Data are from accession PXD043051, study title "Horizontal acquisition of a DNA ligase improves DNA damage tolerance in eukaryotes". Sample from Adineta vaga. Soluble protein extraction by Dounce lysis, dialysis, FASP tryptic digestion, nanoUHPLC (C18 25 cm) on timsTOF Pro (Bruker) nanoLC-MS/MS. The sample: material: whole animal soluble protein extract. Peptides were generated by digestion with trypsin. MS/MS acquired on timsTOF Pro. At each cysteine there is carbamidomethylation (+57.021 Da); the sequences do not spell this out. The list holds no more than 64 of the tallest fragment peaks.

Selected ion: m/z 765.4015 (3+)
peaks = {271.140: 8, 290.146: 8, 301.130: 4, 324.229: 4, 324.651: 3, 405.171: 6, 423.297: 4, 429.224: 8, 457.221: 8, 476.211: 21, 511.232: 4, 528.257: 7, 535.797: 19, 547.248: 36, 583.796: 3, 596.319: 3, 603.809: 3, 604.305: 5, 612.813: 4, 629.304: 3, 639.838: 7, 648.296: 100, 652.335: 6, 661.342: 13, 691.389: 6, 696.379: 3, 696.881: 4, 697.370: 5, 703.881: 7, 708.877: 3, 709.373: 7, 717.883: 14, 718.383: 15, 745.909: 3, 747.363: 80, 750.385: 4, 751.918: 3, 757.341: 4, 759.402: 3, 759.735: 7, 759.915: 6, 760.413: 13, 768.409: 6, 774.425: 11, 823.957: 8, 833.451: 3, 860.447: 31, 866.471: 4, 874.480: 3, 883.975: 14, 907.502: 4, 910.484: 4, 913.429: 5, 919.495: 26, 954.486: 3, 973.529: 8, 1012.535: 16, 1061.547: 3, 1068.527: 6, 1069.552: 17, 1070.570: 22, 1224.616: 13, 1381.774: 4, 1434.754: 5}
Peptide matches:
1. GVNWATFHPTLPLIVTAADDR, 0.99
PTMs: none
Molecular formula: C105H160N28O30
Calculated monoisotopic mass: 2293.1855 Da
Precursor error: -1.2 ppm
Backbone bonds with an ion: 16 of 20
Precursor neutral mass: 2293.183 Da
Identified fragments: b3 at 271.14, y2 at 290.15, int(NW) at 301.13, int(LPL) at 324.23, y6²⁺ at 324.65, y3 at 405.17, int(PLIV) at 423.30, a4 at 429.22, b4 at 457.22, y4 at 476.21, b5-NH3 at 511.23, b5 at 528.26, y10²⁺ at 535.80, y5 at 547.25, b11-H2O²⁺ at 603.81, b11-NH3²⁺ at 604.31, b11²⁺ at 612.81, b6 at 629.30, y6 at 648.30, b12-H2O²⁺ at 652.34, b12²⁺ at 661.34, y13²⁺ at 691.39, b13-H2O²⁺ at 708.88, b13-NH3²⁺ at 709.37, b13²⁺ at 717.88, b13²⁺ isotope at 718.38, y7 at 747.36, precursor-H2O³⁺ at 759.40, precursor-NH3³⁺ at 759.74, y14²⁺ at 759.92, b14²⁺ at 774.43, b15²⁺ at 823.96, y15²⁺ at 833.45, y8 at 860.45, b16²⁺ at 874.48, y16²⁺ at 883.98, y17-H2O²⁺ at 910.48, b8 at 913.43, y17²⁺ at 919.50, y9 at 973.53, y18²⁺ at 1012.54, y19²⁺ at 1069.55, b11 at 1224.62, y13 at 1381.77, b13 at 1434.75